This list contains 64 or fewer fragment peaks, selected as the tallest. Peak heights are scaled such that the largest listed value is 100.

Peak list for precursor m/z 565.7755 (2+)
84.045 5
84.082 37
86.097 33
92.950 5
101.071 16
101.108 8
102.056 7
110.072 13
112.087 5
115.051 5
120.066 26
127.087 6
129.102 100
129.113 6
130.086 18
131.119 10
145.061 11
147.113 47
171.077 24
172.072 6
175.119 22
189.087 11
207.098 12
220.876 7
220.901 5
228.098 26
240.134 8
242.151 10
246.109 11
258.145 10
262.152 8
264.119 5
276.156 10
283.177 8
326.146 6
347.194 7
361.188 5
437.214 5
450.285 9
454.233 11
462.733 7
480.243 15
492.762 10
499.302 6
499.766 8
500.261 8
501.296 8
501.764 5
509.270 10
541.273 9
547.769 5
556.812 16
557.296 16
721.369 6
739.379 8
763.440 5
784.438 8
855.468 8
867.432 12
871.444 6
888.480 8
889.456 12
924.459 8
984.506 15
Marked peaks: 120.066 y1 +T, 207.098 y2 +S, 264.119 y3 +G, 480.243 y10++, 115.051 b2 +GG, 172.072 b3 +G, 326.146 b5 +PG, 541.273 b7 +KS, 739.379 b9 +PT, 867.432 b10 +Q, 924.459 b11 +G, 462.733 b11++, 102.056 y1-H2O, 189.087 y2-H2O, 246.109 y3-H2O, 437.214 b6-NH3, 721.369 b9-H2O, 361.188 b9-H2O++, 283.177 int(PGK), 84.045 immonium Q-NH3, 84.082 immonium K-NH3, 101.071 immonium Q, 101.108 immonium K
Proposed sequence: GGGPGKSPTQGST [99%]
Bond coverage: 8 of 12
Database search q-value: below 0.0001
Residues whose order the peaks leave open: P4-G5, K6-S7, P8-T9

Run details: Sample species: Homo sapiens. GFP-Trap pull-down from transfected HEK293 lysates, on-bead trypsin/LysC digestion, C18 StageTip desalting; nanoLC (50 cm C18, 91 min gradient) on Q Exactive HF-X, data-dependent top-20 HCD, label-free quantification. Conditions of this sample: strain: HEK293; material: cell lysate; extract: GFP-Trap affinity pull-down. The digesting enzyme was trypsin. Measured on Q Exactive HF-X (HCD).